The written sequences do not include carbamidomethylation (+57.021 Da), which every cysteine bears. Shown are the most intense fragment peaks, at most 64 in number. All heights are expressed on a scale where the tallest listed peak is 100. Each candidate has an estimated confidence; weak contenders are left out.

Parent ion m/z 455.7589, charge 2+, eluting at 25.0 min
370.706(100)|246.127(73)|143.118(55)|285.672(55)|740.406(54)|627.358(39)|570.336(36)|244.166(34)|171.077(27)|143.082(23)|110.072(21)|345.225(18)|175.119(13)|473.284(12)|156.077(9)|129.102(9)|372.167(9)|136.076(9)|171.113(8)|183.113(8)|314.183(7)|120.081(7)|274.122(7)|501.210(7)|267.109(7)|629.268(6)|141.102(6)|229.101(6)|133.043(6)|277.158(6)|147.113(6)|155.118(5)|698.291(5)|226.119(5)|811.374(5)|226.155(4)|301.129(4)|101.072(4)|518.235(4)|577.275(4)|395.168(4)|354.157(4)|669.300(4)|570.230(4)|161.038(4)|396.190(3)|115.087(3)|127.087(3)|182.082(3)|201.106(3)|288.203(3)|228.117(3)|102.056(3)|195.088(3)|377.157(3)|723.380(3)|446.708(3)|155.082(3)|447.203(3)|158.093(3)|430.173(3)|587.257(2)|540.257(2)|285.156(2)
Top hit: GLP[Oxidation]GPQGLR
Estimated confidence: 0.90
Modified residues: oxidation on P3
Monoisotopic mass: 909.5032 Da
Precursor mass error: +0.0 ppm
Bonds covered: 7 of 8
Neutral mass: 909.503 Da
Order not shown by the fragments: G1-L2
Peak assignments: 101.072 imm(Q) | 127.087 GP-28 internal | 143.082 P[Oxidation]G-28 internal | 143.118 a2 | 155.082 GP internal | 158.093 y1-17 | 171.077 P[Oxidation]G internal | 171.113 b2 | 175.119 y1 | 226.119 PQ internal | 277.158 y5-17^2 | 285.672 y5^2 | 288.203 y2 | 314.183 y6^2 | 345.225 y3 | 370.706 y7^2 | 396.190 P[Oxidation]GPQ internal | 473.284 y4 | 570.336 y5 | 627.358 y6 | 723.380 y7-17 | 740.406 y7

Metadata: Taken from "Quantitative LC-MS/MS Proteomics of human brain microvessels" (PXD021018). Origin (species): Homo sapiens. The sample: material: brain microvessels; extract: tryptic peptides (FASP). Enzyme used for proteolysis: trypsin. Setup: Q Exactive HF, HCD.